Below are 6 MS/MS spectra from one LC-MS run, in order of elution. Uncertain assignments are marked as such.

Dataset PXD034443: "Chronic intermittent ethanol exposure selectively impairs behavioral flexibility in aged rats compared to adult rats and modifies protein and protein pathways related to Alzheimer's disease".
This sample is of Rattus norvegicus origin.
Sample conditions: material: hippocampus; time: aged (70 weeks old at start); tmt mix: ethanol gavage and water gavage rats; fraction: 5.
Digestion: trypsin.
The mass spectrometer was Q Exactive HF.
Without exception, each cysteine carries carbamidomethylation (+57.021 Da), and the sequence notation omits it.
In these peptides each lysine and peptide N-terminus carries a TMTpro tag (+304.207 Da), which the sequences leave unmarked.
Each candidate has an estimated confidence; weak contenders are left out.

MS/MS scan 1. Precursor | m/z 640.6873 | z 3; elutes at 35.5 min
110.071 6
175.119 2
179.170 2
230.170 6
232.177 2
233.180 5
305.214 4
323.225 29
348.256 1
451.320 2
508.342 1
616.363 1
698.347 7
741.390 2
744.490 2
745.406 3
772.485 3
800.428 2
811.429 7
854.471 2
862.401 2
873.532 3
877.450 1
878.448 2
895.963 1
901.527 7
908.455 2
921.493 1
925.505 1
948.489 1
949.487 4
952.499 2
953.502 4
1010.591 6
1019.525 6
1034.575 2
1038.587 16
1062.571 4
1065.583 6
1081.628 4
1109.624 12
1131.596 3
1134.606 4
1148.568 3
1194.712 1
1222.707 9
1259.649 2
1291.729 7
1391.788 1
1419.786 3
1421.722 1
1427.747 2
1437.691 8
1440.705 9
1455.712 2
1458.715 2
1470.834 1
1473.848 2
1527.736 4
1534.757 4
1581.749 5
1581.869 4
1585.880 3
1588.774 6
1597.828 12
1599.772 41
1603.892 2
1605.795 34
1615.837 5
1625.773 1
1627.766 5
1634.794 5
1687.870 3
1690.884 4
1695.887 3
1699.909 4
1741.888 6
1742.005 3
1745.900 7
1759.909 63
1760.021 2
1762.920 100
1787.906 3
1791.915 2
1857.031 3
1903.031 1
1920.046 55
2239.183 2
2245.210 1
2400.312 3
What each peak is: none made
Call: unidentified
Measured neutral mass: 1919.040 Da

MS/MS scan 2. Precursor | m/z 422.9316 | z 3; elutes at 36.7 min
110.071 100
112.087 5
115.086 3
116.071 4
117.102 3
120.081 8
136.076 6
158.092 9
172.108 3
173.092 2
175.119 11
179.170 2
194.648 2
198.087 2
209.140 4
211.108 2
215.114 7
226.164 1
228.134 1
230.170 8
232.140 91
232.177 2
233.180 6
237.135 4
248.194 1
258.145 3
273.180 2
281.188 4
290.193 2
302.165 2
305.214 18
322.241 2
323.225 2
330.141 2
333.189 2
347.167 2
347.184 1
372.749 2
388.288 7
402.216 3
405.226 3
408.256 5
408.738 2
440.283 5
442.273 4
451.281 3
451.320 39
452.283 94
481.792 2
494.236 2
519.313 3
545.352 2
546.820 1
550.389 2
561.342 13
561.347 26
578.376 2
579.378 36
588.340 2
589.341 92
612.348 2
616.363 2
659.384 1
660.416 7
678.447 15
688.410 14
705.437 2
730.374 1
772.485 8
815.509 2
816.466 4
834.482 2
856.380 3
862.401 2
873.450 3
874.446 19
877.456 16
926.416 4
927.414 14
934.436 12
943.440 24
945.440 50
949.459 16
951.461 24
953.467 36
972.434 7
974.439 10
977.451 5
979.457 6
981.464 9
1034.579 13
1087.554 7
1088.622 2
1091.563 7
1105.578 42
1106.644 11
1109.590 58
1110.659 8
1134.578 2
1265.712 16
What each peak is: none made
Call: no reliable match
Measured neutral mass: 1265.773 Da

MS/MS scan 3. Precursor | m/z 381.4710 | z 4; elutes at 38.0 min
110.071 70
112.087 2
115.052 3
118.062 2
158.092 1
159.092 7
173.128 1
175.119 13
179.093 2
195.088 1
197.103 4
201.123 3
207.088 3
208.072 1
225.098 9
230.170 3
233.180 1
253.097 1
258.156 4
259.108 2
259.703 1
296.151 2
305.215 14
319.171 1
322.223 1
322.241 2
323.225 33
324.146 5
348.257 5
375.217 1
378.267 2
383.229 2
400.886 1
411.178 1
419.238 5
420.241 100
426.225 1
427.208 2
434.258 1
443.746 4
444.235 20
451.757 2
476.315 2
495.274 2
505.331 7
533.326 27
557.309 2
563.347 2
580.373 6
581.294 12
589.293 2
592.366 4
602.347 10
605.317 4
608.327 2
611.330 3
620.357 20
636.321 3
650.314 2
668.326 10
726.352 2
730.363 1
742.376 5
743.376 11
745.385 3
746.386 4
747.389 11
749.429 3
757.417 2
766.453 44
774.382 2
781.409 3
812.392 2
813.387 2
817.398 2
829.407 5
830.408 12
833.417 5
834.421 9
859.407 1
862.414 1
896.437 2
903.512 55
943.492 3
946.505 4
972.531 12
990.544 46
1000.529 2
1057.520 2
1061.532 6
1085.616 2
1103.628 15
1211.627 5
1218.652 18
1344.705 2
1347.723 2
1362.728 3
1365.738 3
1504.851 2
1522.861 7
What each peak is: none made
Call: none found
Measured neutral mass: 1521.855 Da

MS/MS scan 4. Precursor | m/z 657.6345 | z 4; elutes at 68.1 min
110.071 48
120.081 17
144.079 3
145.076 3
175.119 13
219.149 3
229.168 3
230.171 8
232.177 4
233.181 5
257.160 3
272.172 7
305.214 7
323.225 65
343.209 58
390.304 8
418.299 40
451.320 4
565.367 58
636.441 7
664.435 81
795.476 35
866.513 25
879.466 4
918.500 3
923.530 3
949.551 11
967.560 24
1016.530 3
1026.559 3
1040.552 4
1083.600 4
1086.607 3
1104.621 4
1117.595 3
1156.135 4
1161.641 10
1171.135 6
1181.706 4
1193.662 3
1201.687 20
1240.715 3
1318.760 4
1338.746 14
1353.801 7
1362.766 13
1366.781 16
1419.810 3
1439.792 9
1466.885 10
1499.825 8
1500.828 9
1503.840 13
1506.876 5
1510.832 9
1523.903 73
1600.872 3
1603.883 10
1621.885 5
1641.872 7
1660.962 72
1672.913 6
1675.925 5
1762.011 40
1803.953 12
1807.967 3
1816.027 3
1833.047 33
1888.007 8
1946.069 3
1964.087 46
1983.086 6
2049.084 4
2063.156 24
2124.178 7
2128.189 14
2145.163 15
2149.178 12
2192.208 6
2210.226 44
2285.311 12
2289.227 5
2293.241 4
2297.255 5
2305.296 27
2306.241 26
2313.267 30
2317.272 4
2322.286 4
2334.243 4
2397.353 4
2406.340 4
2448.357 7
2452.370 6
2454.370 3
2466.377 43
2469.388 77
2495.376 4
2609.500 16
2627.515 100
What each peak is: none made
Call: unknown
Measured neutral mass: 2626.509 Da

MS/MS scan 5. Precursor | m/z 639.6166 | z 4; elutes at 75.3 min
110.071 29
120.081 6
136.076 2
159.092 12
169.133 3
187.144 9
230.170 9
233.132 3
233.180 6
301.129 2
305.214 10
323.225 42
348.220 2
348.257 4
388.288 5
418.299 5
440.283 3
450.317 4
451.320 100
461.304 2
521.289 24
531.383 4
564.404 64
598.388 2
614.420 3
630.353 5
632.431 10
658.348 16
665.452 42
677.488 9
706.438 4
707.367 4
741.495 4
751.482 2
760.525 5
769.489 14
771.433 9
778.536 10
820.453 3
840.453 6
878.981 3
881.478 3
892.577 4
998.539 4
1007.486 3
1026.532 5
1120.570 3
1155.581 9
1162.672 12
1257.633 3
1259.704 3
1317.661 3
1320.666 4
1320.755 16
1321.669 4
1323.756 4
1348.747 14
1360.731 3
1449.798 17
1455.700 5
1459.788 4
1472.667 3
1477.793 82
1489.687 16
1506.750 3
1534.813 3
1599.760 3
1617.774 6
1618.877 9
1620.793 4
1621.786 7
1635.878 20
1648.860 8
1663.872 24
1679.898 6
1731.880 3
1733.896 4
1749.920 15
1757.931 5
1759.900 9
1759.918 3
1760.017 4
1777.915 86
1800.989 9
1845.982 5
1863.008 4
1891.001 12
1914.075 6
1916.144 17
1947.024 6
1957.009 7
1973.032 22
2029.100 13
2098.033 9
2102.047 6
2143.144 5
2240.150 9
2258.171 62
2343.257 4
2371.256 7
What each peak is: none made
Call: not identified
Measured neutral mass: 2554.437 Da

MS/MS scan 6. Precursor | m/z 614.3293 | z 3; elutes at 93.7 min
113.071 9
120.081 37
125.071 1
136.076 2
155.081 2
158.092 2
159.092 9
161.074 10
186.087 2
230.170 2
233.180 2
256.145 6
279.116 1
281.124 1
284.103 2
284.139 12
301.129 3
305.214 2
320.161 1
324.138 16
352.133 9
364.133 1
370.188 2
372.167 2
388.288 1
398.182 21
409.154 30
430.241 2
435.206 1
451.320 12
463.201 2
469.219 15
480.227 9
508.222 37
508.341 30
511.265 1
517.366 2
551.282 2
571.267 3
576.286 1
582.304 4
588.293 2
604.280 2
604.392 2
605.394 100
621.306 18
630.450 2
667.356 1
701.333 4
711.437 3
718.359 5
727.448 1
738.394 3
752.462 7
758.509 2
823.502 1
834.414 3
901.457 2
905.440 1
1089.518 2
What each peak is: none made
Call: none found
Measured neutral mass: 1839.966 Da